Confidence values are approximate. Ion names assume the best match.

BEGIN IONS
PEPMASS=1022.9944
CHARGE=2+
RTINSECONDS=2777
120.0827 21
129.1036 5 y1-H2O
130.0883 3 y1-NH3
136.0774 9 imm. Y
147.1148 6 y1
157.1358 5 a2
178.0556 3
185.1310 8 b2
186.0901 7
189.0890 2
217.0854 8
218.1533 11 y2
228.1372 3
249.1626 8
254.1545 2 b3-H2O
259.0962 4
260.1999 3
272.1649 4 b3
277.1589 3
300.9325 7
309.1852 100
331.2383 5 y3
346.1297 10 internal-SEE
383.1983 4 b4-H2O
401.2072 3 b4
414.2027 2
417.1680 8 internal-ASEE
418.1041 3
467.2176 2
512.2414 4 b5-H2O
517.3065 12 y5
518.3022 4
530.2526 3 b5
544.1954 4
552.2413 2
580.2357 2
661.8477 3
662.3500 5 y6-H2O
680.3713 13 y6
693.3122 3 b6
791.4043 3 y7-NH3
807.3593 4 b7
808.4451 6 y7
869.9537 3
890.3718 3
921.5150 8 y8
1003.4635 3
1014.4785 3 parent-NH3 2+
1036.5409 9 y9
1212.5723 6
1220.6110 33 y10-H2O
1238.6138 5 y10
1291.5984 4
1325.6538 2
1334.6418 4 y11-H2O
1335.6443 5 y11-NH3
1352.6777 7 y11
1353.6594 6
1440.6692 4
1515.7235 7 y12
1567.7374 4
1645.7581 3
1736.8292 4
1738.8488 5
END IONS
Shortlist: {"IASEEYNW(+15.99)DLQYGEIAK": 0.90}
Elemental formula: C92H133N21O32
Calculated monoisotopic mass: 2043.9426 Da
Precursor error: +15.5 ppm
Share of listed intensity explained: 48%
Observed mass: 2043.974 Da

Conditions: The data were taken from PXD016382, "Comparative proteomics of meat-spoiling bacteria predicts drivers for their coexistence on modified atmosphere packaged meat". Sample details: material: bacterial cells; medium: meat simulation medium; time: exponential growth phase. Peptides were generated by digestion with trypsin. For these measurements the instrument was Q Exactive HF-X and fragmentation was done by HCD.